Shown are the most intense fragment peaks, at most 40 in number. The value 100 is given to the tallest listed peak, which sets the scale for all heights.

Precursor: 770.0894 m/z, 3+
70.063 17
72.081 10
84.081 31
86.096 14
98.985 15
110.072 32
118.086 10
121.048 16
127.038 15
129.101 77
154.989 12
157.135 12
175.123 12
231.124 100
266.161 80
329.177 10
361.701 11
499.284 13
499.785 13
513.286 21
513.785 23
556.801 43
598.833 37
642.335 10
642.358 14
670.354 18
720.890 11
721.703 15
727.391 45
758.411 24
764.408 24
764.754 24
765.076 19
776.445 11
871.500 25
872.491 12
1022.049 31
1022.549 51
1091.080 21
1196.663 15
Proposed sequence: KHPINHQGLSPEVLNENLLR
ID confidence: high, 90%
Chemical formula: C101H166N32O30
Calculated mass: 2307.2448 Da
Intensity explained: 54%
Bonds covered: 6 of 19
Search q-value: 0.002
Measured neutral mass: 2307.246 Da
Specificity: one end was not made by the enzyme
Stretches of unproven order: K1-H2, P3-H6, Q7-L9, P11-V13, N15-R20
Annotated peaks:
70.063 17 Imm-P
72.081 10 Imm-V
84.081 31 Imm-K-NH3
86.096 14 Imm-L/I
98.985 15 ?
110.072 32 Imm-H
118.086 10 ?
121.048 16 ?
127.038 15 ?
129.101 77 ?
154.989 12 ?
157.135 12 ?
175.123 12 ?
231.124 100 ?
266.161 80 b2+
329.177 10 ?
361.701 11 ?
499.284 13 ?
499.785 13 ?
513.286 21 b9++
513.785 23 b9++ isotope
556.801 43 b10++
598.833 37 y10++
642.335 10 ?
642.358 14 y11++
670.354 18 ?
720.890 11 ?
721.703 15 ?
727.391 45 b6+
758.411 24 y6+
764.408 24 precursor-NH3+++
764.754 24 ?
765.076 19 ?
776.445 11 ?
871.500 25 y7+
872.491 12 ?
1022.049 31 y18++
1022.549 51 y18++ isotope
1091.080 21 ?
1196.663 15 y10+

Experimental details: Species: Capra hircus. Whey obtained by ultracentrifugation, 30 kDa ultrafiltration, reduction, alkylation, tryptic digestion with ProteaseMAX; reversed-phase peptide mapping column, 0-40% acetonitrile gradient, positive-mode auto MS/MS on Q-TOF. The protease used was trypsin.